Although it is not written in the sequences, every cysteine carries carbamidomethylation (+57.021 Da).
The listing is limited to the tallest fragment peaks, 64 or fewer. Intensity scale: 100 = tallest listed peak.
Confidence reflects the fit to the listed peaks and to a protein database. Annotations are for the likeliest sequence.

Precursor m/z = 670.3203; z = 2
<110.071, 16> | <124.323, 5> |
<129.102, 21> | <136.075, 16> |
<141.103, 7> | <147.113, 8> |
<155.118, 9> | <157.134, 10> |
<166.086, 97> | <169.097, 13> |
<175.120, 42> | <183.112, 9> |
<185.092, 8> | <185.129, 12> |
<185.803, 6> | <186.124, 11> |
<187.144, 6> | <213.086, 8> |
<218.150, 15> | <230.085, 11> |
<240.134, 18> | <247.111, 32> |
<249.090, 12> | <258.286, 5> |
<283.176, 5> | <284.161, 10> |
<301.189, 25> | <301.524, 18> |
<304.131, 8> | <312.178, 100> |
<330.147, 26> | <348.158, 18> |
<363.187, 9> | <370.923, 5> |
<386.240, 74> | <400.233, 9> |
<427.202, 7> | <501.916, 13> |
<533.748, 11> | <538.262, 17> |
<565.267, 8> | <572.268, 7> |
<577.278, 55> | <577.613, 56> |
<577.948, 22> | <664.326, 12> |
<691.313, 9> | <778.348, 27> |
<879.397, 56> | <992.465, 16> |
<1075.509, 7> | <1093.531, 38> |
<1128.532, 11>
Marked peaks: 110.071: Imm-H; 136.075: Imm-Y; 175.120: y1; 183.112: b2-CH4SO; 247.111: b2; 249.090: M[+15.9949]T internal; 284.161: b3-CH4SO; 312.178: y2; 330.147: b3-H2O; 348.158: b3; 427.202: y3; 538.262: y9-H2O++; 691.313: y5; 778.348: y6; 879.397: y7; 992.465: y8; 1075.509: y9-H2O; 1093.531: y9
Plausible peptides:
1. VM[+15.9949]TLTSTYDHR, confident
Modifications: oxidation on M2
Monoisotopic mass: 1338.6238 Da
Precursor error: +1.7 ppm
Bond coverage: 8 of 10
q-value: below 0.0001
Protein's organism: Streptomyces peucetius
Residues the ladder does not order: V1-M2, T7-Y8

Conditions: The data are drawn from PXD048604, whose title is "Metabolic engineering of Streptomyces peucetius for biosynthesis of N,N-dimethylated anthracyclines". Taxonomy: Streptomyces peucetius subsp. caesius. The proteins were cleaved with trypsin. Data were collected with HCD fragmentation on Q Exactive HF.